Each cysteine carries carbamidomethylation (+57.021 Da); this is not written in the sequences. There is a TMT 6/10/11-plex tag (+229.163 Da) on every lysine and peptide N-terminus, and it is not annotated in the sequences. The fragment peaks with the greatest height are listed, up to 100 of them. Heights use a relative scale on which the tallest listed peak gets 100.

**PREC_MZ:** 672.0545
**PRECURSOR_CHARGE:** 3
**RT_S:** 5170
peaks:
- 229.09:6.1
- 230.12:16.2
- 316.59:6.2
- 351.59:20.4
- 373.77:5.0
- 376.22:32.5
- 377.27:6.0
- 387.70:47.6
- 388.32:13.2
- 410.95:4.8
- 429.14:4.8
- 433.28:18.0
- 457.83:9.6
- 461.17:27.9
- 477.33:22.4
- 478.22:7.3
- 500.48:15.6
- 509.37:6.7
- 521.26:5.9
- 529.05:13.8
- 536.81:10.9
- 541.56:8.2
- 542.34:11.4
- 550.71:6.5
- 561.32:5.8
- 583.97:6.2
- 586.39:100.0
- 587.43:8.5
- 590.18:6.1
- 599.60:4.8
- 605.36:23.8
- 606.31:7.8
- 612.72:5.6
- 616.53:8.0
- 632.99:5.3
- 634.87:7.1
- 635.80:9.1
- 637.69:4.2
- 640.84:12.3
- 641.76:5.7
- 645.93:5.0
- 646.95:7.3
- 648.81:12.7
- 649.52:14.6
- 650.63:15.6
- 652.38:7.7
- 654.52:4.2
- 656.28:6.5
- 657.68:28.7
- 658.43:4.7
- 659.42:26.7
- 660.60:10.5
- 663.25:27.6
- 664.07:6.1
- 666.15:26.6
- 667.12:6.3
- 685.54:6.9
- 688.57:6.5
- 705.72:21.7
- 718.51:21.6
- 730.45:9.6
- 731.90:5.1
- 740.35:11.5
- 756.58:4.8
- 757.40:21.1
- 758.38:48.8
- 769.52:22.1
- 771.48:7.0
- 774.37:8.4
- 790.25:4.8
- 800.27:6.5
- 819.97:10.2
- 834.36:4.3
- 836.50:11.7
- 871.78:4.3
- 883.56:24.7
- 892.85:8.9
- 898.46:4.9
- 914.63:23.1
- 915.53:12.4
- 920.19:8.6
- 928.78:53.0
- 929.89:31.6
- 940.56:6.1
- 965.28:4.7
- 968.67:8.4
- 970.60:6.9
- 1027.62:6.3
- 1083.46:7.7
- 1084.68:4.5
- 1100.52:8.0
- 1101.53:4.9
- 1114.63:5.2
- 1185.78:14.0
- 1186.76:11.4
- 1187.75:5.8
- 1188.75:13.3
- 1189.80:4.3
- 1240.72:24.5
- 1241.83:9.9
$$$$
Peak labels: y1 = 376.22; y2 = 477.33; y3 = 605.36; y4 = 718.51; y6 = 914.63; y6++ = 457.83; y9 = 1240.72; y12++ = 836.50; b3 = 659.42; b4 = 774.37; b4++ = 387.70; b6++ = 500.48; b7 = 1100.52; b9++ = 648.81; b10++ = 705.72; b11++ = 769.52; b12++ = 819.97; b4-NH3 = 757.40; precursor-H2O+++ = 666.15; y1 13C = 377.27; y2 13C = 478.22; y3 13C = 606.31; b3 13C = 660.60; y6 13C = 915.53; b7 13C = 1101.53; y9 13C = 1241.83
Best hit: ICRDPQTPVLQTK
Estimated confidence: secure
Mods: only the fixed ones
Formula: C82[13C]8H154N22[15N]2O25S
Monoisotopic mass: 2013.1447 Da
Matched intensity: 34%
Bonds covered: 9 of 12
Precursor neutral mass: 2013.142 Da

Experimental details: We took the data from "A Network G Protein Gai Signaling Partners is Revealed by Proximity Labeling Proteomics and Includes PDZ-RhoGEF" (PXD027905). Sample source (organism): Homo sapiens. The peptides result from digestion with trypsin. Fragment spectra were generated by CID and measured on Orbitrap Fusion. Low-resolution MS/MS; allow 0.5 m/z on fragment masses.